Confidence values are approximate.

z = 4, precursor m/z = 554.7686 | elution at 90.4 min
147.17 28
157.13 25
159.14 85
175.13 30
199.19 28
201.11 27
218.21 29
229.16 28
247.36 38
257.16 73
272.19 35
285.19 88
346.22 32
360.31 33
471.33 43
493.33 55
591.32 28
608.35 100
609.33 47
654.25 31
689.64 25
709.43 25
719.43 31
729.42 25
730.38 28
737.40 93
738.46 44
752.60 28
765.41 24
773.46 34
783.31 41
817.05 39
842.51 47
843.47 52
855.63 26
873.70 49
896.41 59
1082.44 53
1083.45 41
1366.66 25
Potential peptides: {"(+42.01)-IEWLESHQDADIEDFKAK": "probable, 85%"}
Modifications: acetylation on the N-terminus
Formula: C99H146N24O34
Calculated monoisotopic mass: 2215.0433 Da
Residues whose order the peaks leave open: I1-E2, S6-D11
Fragment assignments:
m/z 608.35: y5+
m/z 737.40: y6+
m/z 285.19: b2+
m/z 159.14: imm(W)
m/z 257.16: a2+
m/z 493.33: y4+
m/z 873.70: y15++
m/z 609.33: y5+ 13C
m/z 738.46: y6+ 13C
m/z 471.33: b3+
m/z 817.05: y14++
m/z 247.36: y4++
m/z 346.22: y3+
m/z 719.43: y6-H2O+
m/z 218.21: y2+
m/z 752.60: y13++
m/z 147.17: y1+
m/z 201.11: y2-NH3+
m/z 1366.66: b11+

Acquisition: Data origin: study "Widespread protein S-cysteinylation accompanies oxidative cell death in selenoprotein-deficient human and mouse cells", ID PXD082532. Organisms in this study: Homo sapiens and Mus musculus. The sample: extract: in-gel tryptic digest. Proteolysis was carried out with trypsin. Acquired on Orbitrap Fusion Lumos with HCD. Low-resolution MS/MS; allow 0.5 m/z on fragment masses.